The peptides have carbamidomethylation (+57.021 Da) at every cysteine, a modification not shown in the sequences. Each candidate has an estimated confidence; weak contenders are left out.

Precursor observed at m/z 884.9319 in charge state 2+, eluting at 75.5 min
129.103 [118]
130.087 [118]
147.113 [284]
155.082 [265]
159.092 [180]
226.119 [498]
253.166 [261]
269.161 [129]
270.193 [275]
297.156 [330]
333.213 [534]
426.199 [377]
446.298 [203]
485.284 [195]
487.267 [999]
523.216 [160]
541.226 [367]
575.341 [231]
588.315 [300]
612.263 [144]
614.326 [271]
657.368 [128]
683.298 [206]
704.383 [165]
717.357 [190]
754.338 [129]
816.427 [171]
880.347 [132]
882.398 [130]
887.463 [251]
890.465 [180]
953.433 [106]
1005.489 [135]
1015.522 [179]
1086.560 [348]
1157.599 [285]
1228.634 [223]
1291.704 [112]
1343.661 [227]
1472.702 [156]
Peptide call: PGAAEDAAAQAVETPGWK
ID confidence: confident, 99%
Modified residues: none
Intensity explained: 71%
Precursor neutral mass: 1767.849 Da
Order not fixed by the main ion series: P1-G2, P15-W17
Peak annotations:
ion	m/z
y1-H2O+	129.103
y1-NH3+	130.087
y1+	147.113
b2+	155.082
Imm-W	159.092
b3+	226.119
a4+	269.161
b4+	297.156
b5+	426.199
y4+	487.267
b6-H2O+	523.216
b6+	541.226
y5+	588.315
b7+	612.263
b8+	683.298
y6+	717.357
b9+	754.338
y7+	816.427
b10+	882.398
y8+	887.463
b11+	953.433
y9+	1015.522
y10+	1086.560
y11+	1157.599
y12+	1228.634
y13+	1343.661
y14+	1472.702

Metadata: Taxonomy: Homo sapiens. Experimental condition: material: saliva; clinical group: healthy; fraction: 1. Fragmented by HCD.